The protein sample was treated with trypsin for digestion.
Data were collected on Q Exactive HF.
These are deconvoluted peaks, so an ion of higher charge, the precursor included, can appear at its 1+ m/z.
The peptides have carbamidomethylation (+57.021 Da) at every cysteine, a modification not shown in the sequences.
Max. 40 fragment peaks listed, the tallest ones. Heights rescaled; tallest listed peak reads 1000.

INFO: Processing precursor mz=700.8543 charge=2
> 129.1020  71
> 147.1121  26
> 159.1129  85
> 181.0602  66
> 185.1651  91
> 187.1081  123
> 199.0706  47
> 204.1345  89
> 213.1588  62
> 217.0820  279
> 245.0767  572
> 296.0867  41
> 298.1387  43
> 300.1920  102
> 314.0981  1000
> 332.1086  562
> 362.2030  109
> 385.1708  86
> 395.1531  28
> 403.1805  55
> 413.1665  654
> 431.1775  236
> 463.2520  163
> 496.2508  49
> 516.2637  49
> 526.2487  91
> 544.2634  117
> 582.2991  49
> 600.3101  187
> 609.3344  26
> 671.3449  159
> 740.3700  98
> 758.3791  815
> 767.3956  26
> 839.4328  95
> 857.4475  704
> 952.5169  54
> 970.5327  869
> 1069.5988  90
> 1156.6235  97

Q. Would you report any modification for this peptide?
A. No modifications to list.

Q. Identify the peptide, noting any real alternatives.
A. {"DESVLVSAHTSAGK": "99%"}

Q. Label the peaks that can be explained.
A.
- b3-H2O, 314.0981
- y10, 970.5327
- y8, 758.3791
- y9, 857.4475
- b4-H2O, 413.1665
- b2, 245.0767
- b3, 332.1086
- a2, 217.0820
- b4, 431.1775
- y6, 600.3101
- y5, 463.2520
- y7, 671.3449
- y2-NH3, 187.1081
- b5, 544.2634
- y4, 362.2030
- int SVL, 300.1920
- y8-H2O, 740.3700
- y12, 1156.6235
- y9-H2O, 839.4328
- b5-H2O, 526.2487
- int VL-CO, 185.1651
- y11, 1069.5988
- y2, 204.1345
- y1-H2O, 129.1020
- int VL, 213.1588
- a4, 403.1805
- y10-H2O, 952.5169
- y6-H2O, 582.2991
- a5, 516.2637
- y1, 147.1121

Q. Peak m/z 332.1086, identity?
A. m/z 332.1086, ion b3, the first 3 residues (DES), charge 1+.

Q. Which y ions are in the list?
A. y1, y2, y4, y5, y6, y7, y8, y9, y10, y11 and y12.

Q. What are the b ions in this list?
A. b2, b3, b4 and b5.

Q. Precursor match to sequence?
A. The error is -0.2 ppm relative to the theoretical m/z of 700.8544.